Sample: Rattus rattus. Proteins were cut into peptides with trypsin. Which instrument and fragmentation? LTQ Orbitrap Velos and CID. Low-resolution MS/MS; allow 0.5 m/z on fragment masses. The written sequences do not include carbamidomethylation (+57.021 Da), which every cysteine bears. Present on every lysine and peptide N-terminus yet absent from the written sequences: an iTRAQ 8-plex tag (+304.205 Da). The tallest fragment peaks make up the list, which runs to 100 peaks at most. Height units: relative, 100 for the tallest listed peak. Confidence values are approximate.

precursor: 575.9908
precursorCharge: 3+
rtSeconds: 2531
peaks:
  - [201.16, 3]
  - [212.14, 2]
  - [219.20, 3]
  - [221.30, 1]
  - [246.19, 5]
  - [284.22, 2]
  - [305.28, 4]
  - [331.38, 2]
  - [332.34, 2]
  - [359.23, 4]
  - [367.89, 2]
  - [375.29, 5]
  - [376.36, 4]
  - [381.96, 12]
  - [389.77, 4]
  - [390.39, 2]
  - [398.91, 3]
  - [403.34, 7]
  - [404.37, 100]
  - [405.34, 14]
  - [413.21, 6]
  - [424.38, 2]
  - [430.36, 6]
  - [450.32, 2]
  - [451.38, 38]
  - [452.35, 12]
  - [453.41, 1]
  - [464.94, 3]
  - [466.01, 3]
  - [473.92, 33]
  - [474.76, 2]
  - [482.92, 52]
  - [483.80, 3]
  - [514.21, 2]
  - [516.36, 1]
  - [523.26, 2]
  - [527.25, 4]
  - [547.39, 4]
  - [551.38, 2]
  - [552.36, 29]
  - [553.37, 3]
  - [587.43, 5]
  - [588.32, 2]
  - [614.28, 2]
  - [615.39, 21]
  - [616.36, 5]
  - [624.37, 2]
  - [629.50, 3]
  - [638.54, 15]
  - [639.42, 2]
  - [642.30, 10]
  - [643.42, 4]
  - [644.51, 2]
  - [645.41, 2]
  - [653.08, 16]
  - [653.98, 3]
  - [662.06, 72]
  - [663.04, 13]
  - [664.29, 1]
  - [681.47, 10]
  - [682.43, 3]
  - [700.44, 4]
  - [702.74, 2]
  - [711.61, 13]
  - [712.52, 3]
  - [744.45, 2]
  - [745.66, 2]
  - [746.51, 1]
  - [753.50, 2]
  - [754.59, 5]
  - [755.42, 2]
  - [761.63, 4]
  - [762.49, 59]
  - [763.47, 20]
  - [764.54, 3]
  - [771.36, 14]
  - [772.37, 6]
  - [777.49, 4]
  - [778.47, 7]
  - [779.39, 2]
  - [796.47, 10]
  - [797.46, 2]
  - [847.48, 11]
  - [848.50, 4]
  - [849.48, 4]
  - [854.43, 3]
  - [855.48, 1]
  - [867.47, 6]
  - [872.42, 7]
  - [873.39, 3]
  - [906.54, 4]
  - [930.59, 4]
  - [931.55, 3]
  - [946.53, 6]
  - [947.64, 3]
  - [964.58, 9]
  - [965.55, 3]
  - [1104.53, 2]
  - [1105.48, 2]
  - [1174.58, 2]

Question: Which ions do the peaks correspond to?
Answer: 451.38 is y1 | 552.36 is y2 | 681.47 is y3 | 796.47 is y4 | 867.47 is y5 | 964.58 is y6 | 482.92 is y6(2+) | 662.06 is y9(2+) | 404.37 is b1 | 615.39 is b3 | 762.49 is b4 | 381.96 is b4(2+) | 430.36 is b5(2+) | 930.59 is b6 | 638.54 is b9(2+) | 778.47 is y4-18 | 946.53 is y6-18 | 473.92 is y6-18(2+) | 653.08 is y9-18(2+) | 744.45 is b4-18 | 587.43 is a3 | 405.34 is b1 M+1 | 452.35 is y1 M+1 | 553.37 is y2 M+1 | 616.36 is b3 M+1 | 682.43 is y3 M+1 | 763.47 is b4 M+1 | 779.39 is y4-18 M+1 | 797.46 is y4 M+1 | 931.55 is b6 M+1 | 947.64 is y6-18 M+1 | 965.55 is y6 M+1

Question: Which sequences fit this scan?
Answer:
- VPNFPADETK 99%

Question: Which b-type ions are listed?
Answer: b1, b3, b4, b5, b6 and b9.

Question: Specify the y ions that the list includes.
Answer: y1, y2, y3, y4, y5, y6 and y9.

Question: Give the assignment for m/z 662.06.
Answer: Peak at m/z 662.06, assigned y9(2+): the last 9 residues (PNFPADETK), charge 2+.